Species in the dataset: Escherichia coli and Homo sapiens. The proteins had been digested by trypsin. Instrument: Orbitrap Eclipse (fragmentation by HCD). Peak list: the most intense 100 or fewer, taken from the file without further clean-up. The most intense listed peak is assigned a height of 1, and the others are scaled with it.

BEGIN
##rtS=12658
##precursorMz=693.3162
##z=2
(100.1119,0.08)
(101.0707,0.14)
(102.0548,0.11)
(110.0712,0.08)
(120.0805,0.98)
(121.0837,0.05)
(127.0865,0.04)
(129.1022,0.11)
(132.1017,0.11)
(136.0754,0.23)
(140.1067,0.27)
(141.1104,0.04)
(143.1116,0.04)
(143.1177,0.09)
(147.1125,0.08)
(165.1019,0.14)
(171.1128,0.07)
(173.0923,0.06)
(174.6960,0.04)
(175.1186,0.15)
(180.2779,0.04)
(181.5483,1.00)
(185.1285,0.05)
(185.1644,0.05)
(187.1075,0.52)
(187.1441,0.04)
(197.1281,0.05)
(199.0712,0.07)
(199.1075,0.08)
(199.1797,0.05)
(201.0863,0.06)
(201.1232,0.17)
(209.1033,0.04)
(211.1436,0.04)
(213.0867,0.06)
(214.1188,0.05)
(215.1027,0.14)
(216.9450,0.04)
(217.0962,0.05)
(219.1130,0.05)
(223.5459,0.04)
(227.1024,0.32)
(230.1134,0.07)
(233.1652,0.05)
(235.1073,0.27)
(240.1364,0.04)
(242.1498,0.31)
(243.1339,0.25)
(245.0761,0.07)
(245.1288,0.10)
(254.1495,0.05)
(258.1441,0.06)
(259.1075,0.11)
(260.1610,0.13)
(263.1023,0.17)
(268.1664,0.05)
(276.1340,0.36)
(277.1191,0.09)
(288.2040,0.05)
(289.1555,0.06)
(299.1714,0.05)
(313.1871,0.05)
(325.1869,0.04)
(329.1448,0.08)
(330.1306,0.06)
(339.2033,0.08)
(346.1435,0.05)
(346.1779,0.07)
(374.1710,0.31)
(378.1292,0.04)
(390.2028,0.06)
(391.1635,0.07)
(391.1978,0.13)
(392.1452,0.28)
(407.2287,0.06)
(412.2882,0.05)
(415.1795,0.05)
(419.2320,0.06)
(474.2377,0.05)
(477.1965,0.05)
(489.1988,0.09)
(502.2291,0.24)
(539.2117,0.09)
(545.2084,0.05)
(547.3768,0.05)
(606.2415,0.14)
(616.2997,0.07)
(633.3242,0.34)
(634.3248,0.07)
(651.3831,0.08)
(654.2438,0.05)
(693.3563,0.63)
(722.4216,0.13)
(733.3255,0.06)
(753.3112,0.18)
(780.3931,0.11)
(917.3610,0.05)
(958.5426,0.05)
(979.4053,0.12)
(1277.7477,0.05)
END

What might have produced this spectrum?
DVN[+0.9840]FEFPEFQL
Estimated probability: 0.98

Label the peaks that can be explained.
101.0707: imm Q | 102.0548: imm E | 120.0805: imm F | 121.0837: imm F+i | 132.1017: y1 | 187.1075: a2 | 215.1027: b2 | 242.1498: y2-H2O | 243.1339: y2-NH3 | 260.1610: y2 | 330.1306: b3 | 374.1710: int EFP | 390.2028: y3-NH3 | 392.1452: int N[+0.9840]FE | 407.2287: y3 | 477.1965: b4 | 502.2291: int PEFQ | 539.2117: int N[+0.9840]FEF | 606.2415: b5 | 616.2997: y5-NH3 | 633.3242: y5 | 634.3248: y5+i | 753.3112: b6 | 780.3931: y6 | 979.4053: b8

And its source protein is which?
Small ribosomal subunit protein eS7 (RPS7, P62081, Homo sapiens), residues 184 to 194.

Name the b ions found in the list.
b2, b3, b4, b5, b6 and b8.

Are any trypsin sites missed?
There are none.

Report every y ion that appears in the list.
y1, y2, y3, y5 and y6.